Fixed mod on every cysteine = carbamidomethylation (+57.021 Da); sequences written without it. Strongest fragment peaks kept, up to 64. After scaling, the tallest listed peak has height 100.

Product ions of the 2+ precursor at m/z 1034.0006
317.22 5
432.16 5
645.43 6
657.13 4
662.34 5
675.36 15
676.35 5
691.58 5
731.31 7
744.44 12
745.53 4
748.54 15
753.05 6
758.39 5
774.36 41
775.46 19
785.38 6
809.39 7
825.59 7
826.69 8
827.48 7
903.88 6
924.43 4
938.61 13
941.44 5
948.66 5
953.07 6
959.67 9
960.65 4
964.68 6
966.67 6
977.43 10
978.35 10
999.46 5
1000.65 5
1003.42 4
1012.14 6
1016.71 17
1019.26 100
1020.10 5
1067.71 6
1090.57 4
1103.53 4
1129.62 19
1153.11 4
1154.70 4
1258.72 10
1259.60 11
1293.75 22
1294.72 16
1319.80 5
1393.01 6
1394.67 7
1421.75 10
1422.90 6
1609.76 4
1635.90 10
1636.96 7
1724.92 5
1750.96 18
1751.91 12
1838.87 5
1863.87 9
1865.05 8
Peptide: [Delta:H(2)C(2)]-SFREEVPEEEYTIDIGK (prob. 80%)
Precursor neutral mass: 2065.987 Da
Marked peaks: 317.22 is y3, 675.36 is b5, 676.35 is b5 iso1, 774.36 is b6, 775.46 is b6 iso1, 938.61 is y8, 977.43 is y16++, 1067.71 is y9, 1129.62 is b9, 1258.72 is b10, 1293.75 is y11, 1294.72 is y11 iso1, 1421.75 is b11, 1422.90 is b11 iso1, 1635.90 is b13, 1636.96 is b13 iso1, 1750.96 is b14, 1751.91 is b14 iso1, 1863.87 is b15, 1865.05 is b15 iso1

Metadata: Sample species: Staphylococcus aureus subsp. aureus str. Newman. Cleavage enzyme: trypsin. Spectra were acquired by CID fragmentation. Fragment masses are of low resolution, good to about 0.5 m/z.